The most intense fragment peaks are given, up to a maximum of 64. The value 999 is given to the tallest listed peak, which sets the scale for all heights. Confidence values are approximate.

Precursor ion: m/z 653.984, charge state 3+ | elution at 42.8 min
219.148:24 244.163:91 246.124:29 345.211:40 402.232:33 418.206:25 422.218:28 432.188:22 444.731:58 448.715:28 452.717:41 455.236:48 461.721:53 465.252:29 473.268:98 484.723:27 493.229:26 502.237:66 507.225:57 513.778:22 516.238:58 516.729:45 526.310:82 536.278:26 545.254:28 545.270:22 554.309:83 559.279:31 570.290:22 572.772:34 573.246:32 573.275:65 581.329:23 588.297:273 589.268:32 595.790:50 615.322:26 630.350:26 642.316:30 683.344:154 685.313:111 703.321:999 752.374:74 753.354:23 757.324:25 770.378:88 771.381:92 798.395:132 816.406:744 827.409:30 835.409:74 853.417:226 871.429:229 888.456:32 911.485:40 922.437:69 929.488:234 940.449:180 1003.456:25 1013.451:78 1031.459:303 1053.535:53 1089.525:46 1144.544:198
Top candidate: FVAHVESTC[Carbamidomethyl]LLDDAGTPK
Probability correct: 99%
Mods: carbamidomethylation on C9
Elemental formula: C85H134N22O29S
Explained intensity: 78%
Protein match: HLA class II histocompatibility antigen, DM beta chain (HLA-DMB, P28068)
Protein positions: 21-38
Protein's organism: Homo sapiens
Neutral mass: 1958.930 Da
Termini: one end was not made by the enzyme
Order taken from the database: F1-H4, P17-K18
Peak labels: {"703.321": "y7", "816.406": "y8", "1031.459": "b9", "588.297": "y6", "929.488": "y9", "871.429": "b8", "853.417": "b8-H2O", "1144.544": "b10", "683.344": "b6", "798.395": "y8-H2O", "685.313": "y7-H2O", "473.268": "y5", "244.163": "y2", "770.378": "b7", "554.309": "b5", "526.310": "a5", "1013.451": "b9-H2O", "752.374": "b7-H2O", "516.238": "b9 2+", "507.225": "b9-H2O 2+", "595.790": "y11 2+", "455.236": "b4", "1089.525": "y10", "345.211": "y3", "911.485": "y9-H2O", "572.772": "b10 2+", "402.232": "y4", "465.252": "y9 2+", "1003.456": "a9", "219.148": "a2", "753.354": "y14 2+", "545.270": "y10 2+", "570.290": "y6-H2O"}

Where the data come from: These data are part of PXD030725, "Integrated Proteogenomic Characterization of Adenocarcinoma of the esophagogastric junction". Origin (species): Homo sapiens. Recorded for this sample: material: esophagogastric junction tissue. Digestion was done with trypsin. Recorded on autoflex.